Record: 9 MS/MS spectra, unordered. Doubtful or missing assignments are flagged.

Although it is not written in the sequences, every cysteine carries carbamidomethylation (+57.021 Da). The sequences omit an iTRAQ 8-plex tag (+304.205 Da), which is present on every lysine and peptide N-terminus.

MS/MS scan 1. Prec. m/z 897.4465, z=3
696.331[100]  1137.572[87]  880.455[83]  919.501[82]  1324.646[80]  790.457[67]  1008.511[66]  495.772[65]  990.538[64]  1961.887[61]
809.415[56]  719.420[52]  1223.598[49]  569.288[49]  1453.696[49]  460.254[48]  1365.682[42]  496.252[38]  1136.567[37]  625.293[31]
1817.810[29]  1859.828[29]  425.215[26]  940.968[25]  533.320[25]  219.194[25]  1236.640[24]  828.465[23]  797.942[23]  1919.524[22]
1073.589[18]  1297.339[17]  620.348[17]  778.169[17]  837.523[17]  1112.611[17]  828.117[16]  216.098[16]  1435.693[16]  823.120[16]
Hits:
1. EVSVAEAM[+15.9949]VETSQQAIAEASYR at M+1 0.98
Elemental formula: C106[13C]7H185N30[15N]O42S; Calculated monoisotopic mass: 2688.3219 Da; Matched intensity: 69%; Stretches of unproven order: E1-V2, S20-R22
Marked peaks:
mz,ion
216.098,internal SQ
425.215,y3
496.252,y4
533.320,b2
620.348,b3
625.293,y5
696.331,y6
719.420,b4
790.457,b5
809.415,y7
880.455,y8
919.501,b6
990.538,b7
1008.511,y9
1073.589,b8-CH4SO
1136.567,y10
1137.572,b8
1223.598,y11
1236.640,b9
1324.646,y12
1365.682,b10
1435.693,y13-H2O
1453.696,y13

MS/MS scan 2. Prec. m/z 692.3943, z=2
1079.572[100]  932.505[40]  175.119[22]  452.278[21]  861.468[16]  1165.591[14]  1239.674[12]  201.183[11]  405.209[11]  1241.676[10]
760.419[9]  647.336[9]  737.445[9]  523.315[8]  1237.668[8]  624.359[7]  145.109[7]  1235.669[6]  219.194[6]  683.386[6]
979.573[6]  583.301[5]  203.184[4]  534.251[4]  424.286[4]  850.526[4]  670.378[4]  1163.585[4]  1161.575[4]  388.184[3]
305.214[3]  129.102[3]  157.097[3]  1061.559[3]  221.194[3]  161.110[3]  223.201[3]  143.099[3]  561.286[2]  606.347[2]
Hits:
1. FATIIETER 0.99
Elemental formula: C55[13C]7H102N15[15N]O19; Calculated monoisotopic mass: 1382.7712 Da; Matched intensity: 46%; Stretches of unproven order: T7-E8
Marked peaks:
mz,ion
175.119,y1
305.214,intact tag
388.184,y3-NH3
405.209,y3
424.286,a1
452.278,b1
523.315,b2
534.251,y4
606.347,b3-H2O
624.359,b3
647.336,y5
683.386,precursor-H2O²⁺
737.445,b4
760.419,y6
850.526,b5
861.468,y7
932.505,y8
979.573,b6

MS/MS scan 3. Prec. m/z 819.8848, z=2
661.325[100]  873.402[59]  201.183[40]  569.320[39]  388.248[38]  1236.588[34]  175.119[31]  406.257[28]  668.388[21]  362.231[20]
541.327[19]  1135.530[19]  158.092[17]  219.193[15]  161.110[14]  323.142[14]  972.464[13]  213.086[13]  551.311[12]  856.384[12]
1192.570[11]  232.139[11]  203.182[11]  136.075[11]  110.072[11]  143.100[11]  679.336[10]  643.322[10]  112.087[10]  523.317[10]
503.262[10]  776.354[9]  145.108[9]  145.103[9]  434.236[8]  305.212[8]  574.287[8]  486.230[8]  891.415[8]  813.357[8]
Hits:
1. TYVPDSAS[+79.9663]TTGR 0.85
2. TYVPDS[+79.9663]ASTTGR 0.05
These differ only in where the modification sits.
Elemental formula: C59[13C]7H108N18[15N]O27P; Calculated monoisotopic mass: 1637.7605 Da; Matched intensity: 58%; Stretches of unproven order: P4-S8
Marked peaks for the leading candidate:
mz,ion
112.087,imm(R-NH3)
136.075,imm(Y)
158.092,y1-NH3
175.119,y1
213.086,internal PD
232.139,y2
305.212,intact tag
406.257,b1
434.236,y4
541.327,a2
551.311,b2-H2O
569.320,b2
574.287,y6-H3PO4
661.325,y7-H3PO4
668.388,b3
776.354,y8-H3PO4
873.402,y9-H3PO4
972.464,y10-H3PO4
1135.530,y11-H3PO4

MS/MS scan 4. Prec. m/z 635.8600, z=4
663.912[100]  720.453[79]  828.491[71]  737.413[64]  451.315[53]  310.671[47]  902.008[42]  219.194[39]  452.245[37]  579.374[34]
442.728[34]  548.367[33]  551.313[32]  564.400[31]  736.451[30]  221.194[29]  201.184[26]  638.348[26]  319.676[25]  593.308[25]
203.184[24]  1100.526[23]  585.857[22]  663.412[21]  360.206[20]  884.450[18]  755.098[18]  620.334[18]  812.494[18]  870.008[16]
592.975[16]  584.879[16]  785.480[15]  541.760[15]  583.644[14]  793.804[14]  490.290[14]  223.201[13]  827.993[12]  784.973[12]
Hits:
1. M[+15.9949]VSVM[+15.9949]SELGTKGDLK at M+1 0.99
Elemental formula: C88[13C]21H191N26[15N]3O34S2; Calculated monoisotopic mass: 2538.4165 Da; Matched intensity: 57%; Stretches of unproven order: G9-T10, G12-D13
Marked peaks:
mz,ion
451.315,y1
452.245,b1
551.313,b2
564.400,y2
584.879,y5²⁺
620.334,b3-H2O
638.348,b3
663.912,y7²⁺
720.453,y8²⁺
736.451,y4
737.413,b4
784.973,y9²⁺
785.480,y9²⁺ M+1
828.491,y10²⁺
870.008,y11-CH4SO²⁺
884.450,b5
902.008,y11²⁺
1100.526,b7

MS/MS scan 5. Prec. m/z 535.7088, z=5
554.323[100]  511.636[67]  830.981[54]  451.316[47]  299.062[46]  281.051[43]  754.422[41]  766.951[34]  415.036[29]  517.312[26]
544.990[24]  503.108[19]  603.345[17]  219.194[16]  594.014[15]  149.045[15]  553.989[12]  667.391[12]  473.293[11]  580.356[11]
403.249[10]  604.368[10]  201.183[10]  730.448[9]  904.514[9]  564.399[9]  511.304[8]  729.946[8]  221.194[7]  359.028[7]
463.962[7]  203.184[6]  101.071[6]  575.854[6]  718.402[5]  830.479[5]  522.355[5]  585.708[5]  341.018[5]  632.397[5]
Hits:
1. KREGQPLDQFISSEK 0.99
Elemental formula: C97[13C]21H196N31[15N]3O35; Calculated monoisotopic mass: 2673.5218 Da; Matched intensity: 55%; Stretches of unproven order: K1-Q5, P6-L7
Marked peaks:
mz,ion
101.071,imm(Q)
403.249,b5³⁺
451.316,y1
473.293,b7³⁺
511.636,b8³⁺
554.323,b9³⁺
580.356,y2
603.345,b10³⁺
604.368,b5²⁺
667.391,y3
754.422,y4
766.951,b8²⁺
830.981,b9²⁺
904.514,b10²⁺

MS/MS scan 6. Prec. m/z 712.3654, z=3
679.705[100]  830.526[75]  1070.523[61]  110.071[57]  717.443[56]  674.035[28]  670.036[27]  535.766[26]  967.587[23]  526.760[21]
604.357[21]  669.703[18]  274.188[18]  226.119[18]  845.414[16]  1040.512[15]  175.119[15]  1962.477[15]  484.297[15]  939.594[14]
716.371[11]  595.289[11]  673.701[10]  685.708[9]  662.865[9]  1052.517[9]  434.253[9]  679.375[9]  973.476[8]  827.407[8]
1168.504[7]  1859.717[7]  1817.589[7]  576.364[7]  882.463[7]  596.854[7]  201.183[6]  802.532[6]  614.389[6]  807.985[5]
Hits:
1. EGILLHPQEGTQSS[+79.9663]VR 0.60
2. EGILLHPQEGTQS[+79.9663]SVR 0.20
3. EGILLHPQEGT[+79.9663]QSSVR 0.15
These differ only in where the modification sits.
Marked peaks for the leading candidate:
mz,ion
110.071,imm(H)
175.119,y1
226.119,internal PQ
274.188,y2
434.253,b1
484.297,b6²⁺
535.766,y10-H3PO4²⁺
576.364,a3
596.854,b8²⁺
604.357,b3
679.705,precursor-H3PO4³⁺
716.371,y7-H3PO4
717.443,b4
802.532,a5
830.526,b5
845.414,y8-H3PO4
882.463,b14-H3PO4²⁺
939.594,a6
967.587,b6
973.476,y9-H3PO4
1070.523,y10-H3PO4
1168.504,y10

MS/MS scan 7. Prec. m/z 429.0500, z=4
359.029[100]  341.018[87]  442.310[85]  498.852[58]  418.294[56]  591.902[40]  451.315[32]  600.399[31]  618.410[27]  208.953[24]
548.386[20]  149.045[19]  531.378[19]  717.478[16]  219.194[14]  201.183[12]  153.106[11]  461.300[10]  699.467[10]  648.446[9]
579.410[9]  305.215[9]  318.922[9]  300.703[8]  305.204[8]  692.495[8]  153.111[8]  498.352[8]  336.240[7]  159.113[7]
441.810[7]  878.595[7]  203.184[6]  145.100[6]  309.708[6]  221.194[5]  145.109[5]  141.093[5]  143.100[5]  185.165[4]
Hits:
1. ILSVIKK 0.99
Elemental formula: C59[13C]21H145N18[15N]3O18; Calculated monoisotopic mass: 1712.1692 Da; Matched intensity: 51%; Stretches of unproven order: none
Marked peaks:
mz,ion
305.215,intact tag
418.294,b1
442.310,y2²⁺
451.315,y1
498.852,y3²⁺
531.378,b2
548.386,y4²⁺
591.902,y5²⁺
600.399,b3-H2O
618.410,b3
648.446,y6²⁺
699.467,b4-H2O
717.478,b4

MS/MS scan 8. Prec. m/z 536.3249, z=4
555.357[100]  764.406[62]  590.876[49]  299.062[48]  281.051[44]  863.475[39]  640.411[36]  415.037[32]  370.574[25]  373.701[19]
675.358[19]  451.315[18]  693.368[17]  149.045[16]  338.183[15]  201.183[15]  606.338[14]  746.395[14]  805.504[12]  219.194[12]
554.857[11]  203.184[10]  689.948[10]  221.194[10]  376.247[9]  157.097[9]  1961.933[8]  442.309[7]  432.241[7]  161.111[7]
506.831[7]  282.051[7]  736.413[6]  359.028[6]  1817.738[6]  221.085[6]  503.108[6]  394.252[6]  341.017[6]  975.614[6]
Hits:
1. ATESAVVAPEKK 0.99
Elemental formula: C74[13C]21H164N23[15N]3O28; Calculated monoisotopic mass: 2141.2824 Da; Matched intensity: 58%; Stretches of unproven order: T2-E3
Marked peaks:
mz,ion
370.574,y4³⁺
376.247,b1
394.252,y5³⁺
442.309,y2²⁺
451.315,y1
506.831,y3²⁺
555.357,y4²⁺
590.876,y5²⁺
606.338,b3
640.411,y6²⁺
675.358,b4-H2O
689.948,y7²⁺
693.368,b4
736.413,a5
746.395,b5-H2O
764.406,b5
863.475,b6

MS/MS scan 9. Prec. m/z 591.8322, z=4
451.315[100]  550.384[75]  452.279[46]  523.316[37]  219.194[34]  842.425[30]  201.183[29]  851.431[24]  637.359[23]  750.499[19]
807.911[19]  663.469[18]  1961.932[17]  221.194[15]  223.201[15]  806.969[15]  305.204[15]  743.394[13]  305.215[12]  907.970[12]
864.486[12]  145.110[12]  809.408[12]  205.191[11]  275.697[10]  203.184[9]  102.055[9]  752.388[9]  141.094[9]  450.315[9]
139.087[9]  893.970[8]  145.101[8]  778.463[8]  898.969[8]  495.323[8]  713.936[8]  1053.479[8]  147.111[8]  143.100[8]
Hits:
1. FANN[+0.9840]GEDKESLVK 0.90
Elemental formula: C83[13C]21H170N25[15N]3O33; Calculated monoisotopic mass: 2363.3101 Da; Matched intensity: 71%; Stretches of unproven order: none
Marked peaks:
mz,ion
102.055,imm(E)
275.697,y2²⁺
305.215,intact tag
451.315,y1
452.279,b1
495.323,a2
523.316,b2
550.384,y2
637.359,b3
663.469,y3
713.936,y7²⁺
743.394,b8²⁺
750.499,y4
752.388,b4
778.463,y8²⁺
806.969,y9²⁺
807.911,b9²⁺
809.408,b5
842.425,b10-H2O²⁺
851.431,b10²⁺
864.486,y10²⁺
898.969,b11-H2O²⁺
907.970,b11²⁺
1053.479,b7

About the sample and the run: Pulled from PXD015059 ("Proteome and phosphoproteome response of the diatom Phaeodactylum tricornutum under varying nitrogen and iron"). Organism(s): Phaeodactylum tricornutum. Tandem mass spectra were obtained on LTQ Orbitrap Velos.